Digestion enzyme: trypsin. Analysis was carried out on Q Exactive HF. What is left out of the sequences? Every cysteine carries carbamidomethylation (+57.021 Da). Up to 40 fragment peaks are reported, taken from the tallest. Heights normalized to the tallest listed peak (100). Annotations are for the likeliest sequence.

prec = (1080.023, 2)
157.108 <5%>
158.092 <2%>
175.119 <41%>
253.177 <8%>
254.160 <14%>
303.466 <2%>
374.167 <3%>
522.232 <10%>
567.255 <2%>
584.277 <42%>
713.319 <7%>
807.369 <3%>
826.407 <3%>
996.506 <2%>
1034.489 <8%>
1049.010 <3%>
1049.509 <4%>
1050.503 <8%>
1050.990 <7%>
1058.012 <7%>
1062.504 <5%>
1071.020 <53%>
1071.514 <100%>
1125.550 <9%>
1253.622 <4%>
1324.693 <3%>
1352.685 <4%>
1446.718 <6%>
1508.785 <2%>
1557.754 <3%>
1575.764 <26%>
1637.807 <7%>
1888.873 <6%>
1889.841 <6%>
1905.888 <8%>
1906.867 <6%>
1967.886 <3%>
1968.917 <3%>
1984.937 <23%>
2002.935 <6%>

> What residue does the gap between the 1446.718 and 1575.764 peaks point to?
gap=129.046; residue=glutamate (E); residue mass=129.043

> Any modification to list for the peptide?
No.

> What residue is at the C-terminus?
Arginine, R.

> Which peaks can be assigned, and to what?
1071.514,precursor-NH3^2+
1071.020,precursor-H2O^2+
584.277,b5
175.119,y1
1575.764,y14
1984.937,b18
254.160,b2
522.232,y4
1125.550,b10
1905.888,y17
1034.489,y9
1637.807,b15
713.319,b6
1446.718,y13
1888.873,y17-NH3
2002.935,y18
157.108,y1-H2O
1352.685,b12
1253.622,b11
1557.754,y14-H2O
374.167,y3-NH3
826.407,b7
1967.886,b18-NH3
807.369,y7
996.506,b9
1508.785,b14
567.255,b5-NH3
158.092,y1-NH3

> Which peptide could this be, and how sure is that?
RPNTDELGLEQVGVEMTDR (99%)

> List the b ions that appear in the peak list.
b2, b5, b6, b7, b9, b10, b11, b12, b14, b15 and b18.

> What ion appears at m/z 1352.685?
At m/z 1352.685: b12, corresponding to the first 12 residues (RPNTDELGLEQV), charge 1+.

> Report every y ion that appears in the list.
y1, y4, y7, y9, y13, y14, y17 and y18.

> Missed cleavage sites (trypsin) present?
No.